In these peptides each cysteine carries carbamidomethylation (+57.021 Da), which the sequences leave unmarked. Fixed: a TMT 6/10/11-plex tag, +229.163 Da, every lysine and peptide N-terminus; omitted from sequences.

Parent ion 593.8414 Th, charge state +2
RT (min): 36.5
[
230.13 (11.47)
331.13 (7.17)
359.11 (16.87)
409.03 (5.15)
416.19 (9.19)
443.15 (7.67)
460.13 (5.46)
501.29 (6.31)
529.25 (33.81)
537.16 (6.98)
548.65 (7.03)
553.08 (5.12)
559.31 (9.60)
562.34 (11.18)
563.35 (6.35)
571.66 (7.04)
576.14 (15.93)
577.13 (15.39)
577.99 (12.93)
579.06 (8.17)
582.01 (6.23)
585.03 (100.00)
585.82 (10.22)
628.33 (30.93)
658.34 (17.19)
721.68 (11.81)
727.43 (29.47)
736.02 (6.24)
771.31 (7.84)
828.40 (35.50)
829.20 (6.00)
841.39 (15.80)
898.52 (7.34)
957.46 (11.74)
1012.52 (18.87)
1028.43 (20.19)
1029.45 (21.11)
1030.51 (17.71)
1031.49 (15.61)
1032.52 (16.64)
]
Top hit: EGIVVNGNR
Confidence in the match: high
Other possibilities: none close
Calculated mass: 1185.6669 Da
Precursor error: +1.2 ppm
Matched intensity: 58%
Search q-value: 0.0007
Measured neutral mass: 1185.668 Da
Peak identities:
460.13  y4
559.31  y5
658.34  y6
771.31  y7
828.40  y8
359.11  b1
416.19  b2
529.25  b3
628.33  b4
727.43  b5
841.39  b6
898.52  b7
1012.52  b8
443.15  y4-NH3
331.13  a1
501.29  a3
585.03  precursor-H2O 2+

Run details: Taxonomy: Mus musculus. The protease here was trypsin. The mass spectrometer used was Orbitrap Fusion Lumos, with CID as the fragmentation method. Low-resolution MS/MS; allow 0.5 m/z on fragment masses.